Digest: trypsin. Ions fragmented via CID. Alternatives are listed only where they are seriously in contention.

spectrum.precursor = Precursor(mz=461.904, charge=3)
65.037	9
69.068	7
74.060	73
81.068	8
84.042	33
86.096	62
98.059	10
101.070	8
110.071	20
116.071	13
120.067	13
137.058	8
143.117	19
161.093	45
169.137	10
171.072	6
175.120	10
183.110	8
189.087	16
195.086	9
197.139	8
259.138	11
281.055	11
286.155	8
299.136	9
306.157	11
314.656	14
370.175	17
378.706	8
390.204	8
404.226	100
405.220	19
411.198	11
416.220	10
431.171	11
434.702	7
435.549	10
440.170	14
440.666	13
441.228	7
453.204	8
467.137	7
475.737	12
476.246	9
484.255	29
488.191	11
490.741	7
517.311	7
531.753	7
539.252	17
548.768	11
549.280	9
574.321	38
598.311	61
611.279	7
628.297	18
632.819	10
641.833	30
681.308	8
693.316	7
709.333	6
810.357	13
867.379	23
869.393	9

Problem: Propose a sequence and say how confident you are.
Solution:
  TSVEHGQAGIGATR (prob. 99%)

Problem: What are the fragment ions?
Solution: 74.06 (a1); 86.10 (imm. L/I); 101.07 (imm. Q); 110.07 (imm. H); 161.09 (a2); 175.12 (y1); 189.09 (b2); 195.09 (internal HG); 259.14 (y2-NH3); 370.18 (b7 2+); 378.71 (y8-NH3 2+); 404.23 (y4); 475.74 (y10-NH3 2+); 484.26 (y10 2+); 490.74 (b10 2+); 517.31 (y5); 548.77 (y11 2+); 574.32 (y6); 598.31 (y12 2+); 611.28 (b6); 632.82 (y13-H2O 2+); 641.83 (y13 2+); 867.38 (b9)

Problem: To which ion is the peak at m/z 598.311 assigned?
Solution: m/z 598.311 is labelled y12 2+, which refers to the last 12 residues (VEHGQAGIGATR), charge 2+.

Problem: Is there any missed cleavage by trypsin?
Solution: There are none.

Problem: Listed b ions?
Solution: b2, b6, b7, b9 and b10.